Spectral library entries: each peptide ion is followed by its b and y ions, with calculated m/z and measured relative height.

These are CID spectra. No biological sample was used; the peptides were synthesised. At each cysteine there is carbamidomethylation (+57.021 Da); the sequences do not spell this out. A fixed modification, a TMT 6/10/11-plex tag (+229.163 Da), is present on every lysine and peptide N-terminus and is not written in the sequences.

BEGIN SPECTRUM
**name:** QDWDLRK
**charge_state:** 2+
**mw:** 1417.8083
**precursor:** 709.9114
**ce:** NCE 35
# ProductMz, Relative intensity, annotation
358.229, 50, b1+
376.276, 190, y1+
473.256, 330, b2+
473.787, 280, y5++
522.277, 30, b6++
531.301, 90, y6++
532.377, 20, y2+
645.461, 1000, y3+
659.335, 40, b3+
760.488, 30, y4+
774.362, 920, b4+
887.446, 20, b5+
946.567, 220, y5+
1043.547, 110, b6+
1061.594, 90, y6+
END SPECTRUM

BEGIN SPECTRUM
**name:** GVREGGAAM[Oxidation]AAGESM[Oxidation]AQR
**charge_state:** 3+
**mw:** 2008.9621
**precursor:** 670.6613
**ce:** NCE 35
# ProductMz, Relative intensity, annotation
537.782, 500, b9++
608.819, 1000, b11++
701.851, 1000, b13++
794.346, 500, y7+
END SPECTRUM

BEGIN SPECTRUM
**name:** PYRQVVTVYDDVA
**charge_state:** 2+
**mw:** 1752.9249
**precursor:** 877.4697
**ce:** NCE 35
# ProductMz, Relative intensity, annotation
486.795, 30, b6++
537.319, 50, b7++
586.853, 70, b8++
646.387, 10, b3+
668.385, 60, b9++
725.898, 320, b10++
774.446, 50, b4+
782.357, 10, y7+
783.412, 1000, b11++
832.946, 360, b12++
972.583, 70, b6+
1073.630, 30, b7+
1172.699, 60, b8+
1335.762, 10, b9+
END SPECTRUM